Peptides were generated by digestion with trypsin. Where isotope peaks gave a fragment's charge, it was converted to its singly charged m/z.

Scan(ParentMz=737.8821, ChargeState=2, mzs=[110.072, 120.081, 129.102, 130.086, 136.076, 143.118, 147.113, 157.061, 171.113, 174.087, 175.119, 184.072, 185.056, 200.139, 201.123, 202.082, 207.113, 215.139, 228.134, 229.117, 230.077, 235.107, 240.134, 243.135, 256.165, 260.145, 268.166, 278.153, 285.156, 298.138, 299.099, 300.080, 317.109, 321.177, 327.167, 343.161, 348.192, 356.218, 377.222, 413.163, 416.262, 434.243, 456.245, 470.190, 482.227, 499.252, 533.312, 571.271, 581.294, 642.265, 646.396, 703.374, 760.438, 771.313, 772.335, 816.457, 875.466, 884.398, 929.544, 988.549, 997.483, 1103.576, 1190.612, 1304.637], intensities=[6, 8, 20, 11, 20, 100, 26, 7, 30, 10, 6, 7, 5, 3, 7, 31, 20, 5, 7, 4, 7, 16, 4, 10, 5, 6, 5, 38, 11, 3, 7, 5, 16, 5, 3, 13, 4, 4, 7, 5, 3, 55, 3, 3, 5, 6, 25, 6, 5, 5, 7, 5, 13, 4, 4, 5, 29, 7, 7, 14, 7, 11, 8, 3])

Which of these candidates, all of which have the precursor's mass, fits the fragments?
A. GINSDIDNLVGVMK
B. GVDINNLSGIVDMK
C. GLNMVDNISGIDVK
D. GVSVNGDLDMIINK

Answer: A
b and y ions matched in the spectrum: 13 for A, 3 for B, 5 for C and 1 for D.

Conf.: 99%
Peak assignments:
- 129.10: y1-H2O
- 130.09: y1-NH3
- 143.12: a2
- 147.11: y1
- 171.11: b2
- 174.09: NS-CO internal
- 184.07: NS-H2O internal
- 200.14: IN-CO internal
- 201.12: DI-CO internal
- 202.08: NS internal
- 228.13: IN internal
- 229.12: DI internal
- 230.08: DN internal
- 256.17: VGV internal
- 260.15: y2-H2O
- 278.15: y2
- 285.16: b3
- 299.10: NSD-H2O internal
- 317.11: NSD internal
- 343.16: IDN internal
- 377.22: y3
- 434.24: y4
- 456.25: IDNL internal
- 470.19: b5-NH3
- 533.31: y5
- 646.40: y6
- 760.44: y7
- 875.47: y8
- 988.55: y9
- 1103.58: y10
- 1190.61: y11